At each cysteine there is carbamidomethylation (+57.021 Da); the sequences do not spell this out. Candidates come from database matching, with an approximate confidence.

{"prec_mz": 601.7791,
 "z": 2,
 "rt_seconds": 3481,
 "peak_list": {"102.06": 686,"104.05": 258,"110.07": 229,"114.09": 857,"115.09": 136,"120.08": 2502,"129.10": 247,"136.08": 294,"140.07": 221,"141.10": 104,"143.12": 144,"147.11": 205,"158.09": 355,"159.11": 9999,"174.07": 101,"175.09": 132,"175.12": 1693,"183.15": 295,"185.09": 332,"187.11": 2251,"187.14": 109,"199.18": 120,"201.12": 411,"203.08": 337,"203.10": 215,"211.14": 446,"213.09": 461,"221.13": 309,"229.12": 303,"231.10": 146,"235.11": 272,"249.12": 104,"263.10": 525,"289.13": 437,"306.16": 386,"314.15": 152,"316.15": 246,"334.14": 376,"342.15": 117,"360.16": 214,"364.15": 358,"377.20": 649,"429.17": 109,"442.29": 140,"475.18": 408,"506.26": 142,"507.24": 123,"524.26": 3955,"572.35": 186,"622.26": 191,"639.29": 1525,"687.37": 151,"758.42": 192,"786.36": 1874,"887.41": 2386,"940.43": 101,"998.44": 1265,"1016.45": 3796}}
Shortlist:
#1 SVETFDFAMR: 99%
Elemental formula: C53H79N13O17S | Calculated mass: 1201.5438 Da | Error: -0.1 ppm | Bonds covered: 8 of 9 | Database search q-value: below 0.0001 | Measured neutral mass: 1201.544 Da | Order not fixed by the main ion series: S1-V2
Labelled peaks: 175.12 [y(1) +R] | 306.16 [y(2) +M] | 377.20 [y(3) +A] | 524.26 [y(4) +F] | 639.29 [y(5) +D] | 786.36 [y(6) +F] | 887.41 [y(7) +T] | 1016.45 [y(8) +E] | 187.11 [b(2) +SV] | 316.15 [b(3) +E] | 158.09 [y(1)-NH3] | 289.13 [y(2)-NH3] | 506.26 [y(4)-H2O] | 507.24 [y(4)-NH3] | 622.26 [y(5)-NH3] | 998.44 [y(8)-H2O] | 159.11 [a(2)] | 175.09 [AM-CO internal] | 201.12 [VE-CO internal] | 203.08 [AM internal] | 203.10 [ET-CO internal] | 213.09 [ET-H2O internal] | 221.13 [TF-CO internal] | 229.12 [VE internal] | 231.10 [ET internal] | 235.11 [FD-CO internal] | 249.12 [TF internal] | 263.10 [FD internal] | 334.14 [DFA internal] | 364.15 [TFD internal] | 102.06 [E immonium] | 104.05 [M immonium] | 120.08 [F immonium]

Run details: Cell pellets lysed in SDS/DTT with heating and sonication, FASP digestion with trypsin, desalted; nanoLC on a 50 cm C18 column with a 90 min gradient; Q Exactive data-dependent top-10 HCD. Proteolytic enzyme: trypsin. Mass spectrometer used: Q Exactive.